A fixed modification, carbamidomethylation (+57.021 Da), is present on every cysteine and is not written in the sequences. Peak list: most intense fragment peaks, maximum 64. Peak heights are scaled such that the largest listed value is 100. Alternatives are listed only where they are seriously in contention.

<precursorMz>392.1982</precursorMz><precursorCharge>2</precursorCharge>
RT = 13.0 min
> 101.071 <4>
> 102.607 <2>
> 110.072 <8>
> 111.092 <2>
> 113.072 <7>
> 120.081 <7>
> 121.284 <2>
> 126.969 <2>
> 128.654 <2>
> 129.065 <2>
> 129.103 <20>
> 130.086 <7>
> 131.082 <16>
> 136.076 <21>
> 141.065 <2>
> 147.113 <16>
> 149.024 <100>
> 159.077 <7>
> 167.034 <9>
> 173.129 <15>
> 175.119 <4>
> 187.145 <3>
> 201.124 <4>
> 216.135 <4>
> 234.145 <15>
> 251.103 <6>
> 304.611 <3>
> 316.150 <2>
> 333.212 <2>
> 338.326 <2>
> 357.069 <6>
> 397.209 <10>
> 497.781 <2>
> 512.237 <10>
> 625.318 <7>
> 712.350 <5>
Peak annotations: 147.113 = y1; 234.145 = y2; 397.209 = y3; 512.237 = y4; 625.318 = y5; 712.350 = y6; 159.077 = b2; 129.103 = y1-H2O; 130.086 = y1-NH3; 216.135 = y2-H2O; 141.065 = b2-H2O; 131.082 = a2; 316.150 = int. SLD; 136.076 = imm. Y
Peptide: ASLDYSK [very high]
Mods: none | Elemental formula: C34H54N8O13 | Calculated monoisotopic mass: 782.3810 Da | Error: +1.0 ppm | Measured neutral mass: 782.382 Da | Residues the ladder does not order: none

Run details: Proteolysis was carried out with trypsin. MS instrument: Q Exactive HF | fragmentation: HCD.